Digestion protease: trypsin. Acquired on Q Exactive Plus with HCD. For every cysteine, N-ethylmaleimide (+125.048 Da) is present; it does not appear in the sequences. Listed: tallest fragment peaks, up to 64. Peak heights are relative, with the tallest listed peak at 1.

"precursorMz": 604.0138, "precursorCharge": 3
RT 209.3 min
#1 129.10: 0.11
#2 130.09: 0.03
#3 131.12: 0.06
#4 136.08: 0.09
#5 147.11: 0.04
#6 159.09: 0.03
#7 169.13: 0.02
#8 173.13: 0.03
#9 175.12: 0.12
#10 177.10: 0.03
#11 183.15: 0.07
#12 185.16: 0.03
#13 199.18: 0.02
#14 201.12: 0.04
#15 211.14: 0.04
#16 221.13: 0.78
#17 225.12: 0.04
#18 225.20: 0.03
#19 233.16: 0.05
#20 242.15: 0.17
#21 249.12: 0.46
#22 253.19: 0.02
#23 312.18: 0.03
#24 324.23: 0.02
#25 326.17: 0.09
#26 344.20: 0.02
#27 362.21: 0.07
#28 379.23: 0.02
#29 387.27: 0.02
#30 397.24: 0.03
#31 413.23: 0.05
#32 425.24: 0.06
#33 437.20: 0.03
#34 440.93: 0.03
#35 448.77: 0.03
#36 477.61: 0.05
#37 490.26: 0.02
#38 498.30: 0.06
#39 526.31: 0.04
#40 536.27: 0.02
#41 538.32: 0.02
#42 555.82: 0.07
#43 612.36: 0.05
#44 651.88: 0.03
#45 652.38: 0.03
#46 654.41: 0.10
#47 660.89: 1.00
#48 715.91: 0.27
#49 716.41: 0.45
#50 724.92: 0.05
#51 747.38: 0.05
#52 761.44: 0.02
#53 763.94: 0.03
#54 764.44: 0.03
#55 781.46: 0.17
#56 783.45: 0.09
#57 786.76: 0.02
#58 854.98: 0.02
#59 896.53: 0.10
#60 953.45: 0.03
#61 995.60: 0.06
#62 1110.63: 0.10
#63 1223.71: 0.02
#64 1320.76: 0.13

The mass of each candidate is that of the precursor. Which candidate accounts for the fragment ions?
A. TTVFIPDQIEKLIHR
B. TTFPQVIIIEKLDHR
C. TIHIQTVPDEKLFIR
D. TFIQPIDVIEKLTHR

D; TFIQPIDVIEKLTHR. b and y ions matched in the spectrum: 3 for A, 3 for B, 2 for C and 22 for D.

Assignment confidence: very strong, 99%
Assignments:
| m/z | ion |
|---|---|
| 175.12 | y(1) |
| 312.18 | y(2) |
| 413.23 | y(3) |
| 526.31 | y(4) |
| 654.41 | y(5) |
| 783.45 | y(6) |
| 896.53 | y(7) |
| 448.77 | y(7)^2+ |
| 995.60 | y(8) |
| 498.30 | y(8)^2+ |
| 1110.63 | y(9) |
| 555.82 | y(9)^2+ |
| 1223.71 | y(10) |
| 612.36 | y(10)^2+ |
| 1320.76 | y(11) |
| 660.89 | y(11)^2+ |
| 724.92 | y(12)^2+ |
| 781.46 | y(13)^2+ |
| 854.98 | y(14)^2+ |
| 249.12 | b(2) |
| 362.21 | b(3) |
| 490.26 | b(4) |
| 651.88 | y(11)-H2O^2+ |
| 652.38 | y(11)-NH3^2+ |
| 715.91 | y(12)-H2O^2+ |
| 716.41 | y(12)-NH3^2+ |
| 344.20 | b(3)-H2O |
| 221.13 | a(2) |
| 183.15 | internal PI-CO |
| 211.14 | internal PI |
| 242.15 | internal IQ |
| 326.17 | internal PID |
| 425.24 | internal PIDV |
| 538.32 | internal PIDVI |